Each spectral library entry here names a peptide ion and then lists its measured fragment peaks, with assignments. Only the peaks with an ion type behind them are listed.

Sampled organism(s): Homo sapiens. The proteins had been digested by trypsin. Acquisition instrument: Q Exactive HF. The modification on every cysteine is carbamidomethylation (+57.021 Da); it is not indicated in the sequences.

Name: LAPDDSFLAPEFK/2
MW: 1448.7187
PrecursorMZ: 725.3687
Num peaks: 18
102.055 151 imm(E)
120.081 999 imm(F)
129.102 597 y1-H2O+
130.086 185 y1-NH3+
147.112 424 y1+
157.133 257 a2+
185.128 168 b2+
294.180 356 y2+
328.113 354 int. PDD
520.276 621 y4+
591.311 285 y5+
633.305 277 y11++
704.400 180 y6+
851.468 110 y7+
938.502 119 y8+
1053.521 172 y9+
1168.553 177 y10+
1265.612 90 y11+
Chance of being right: 0.99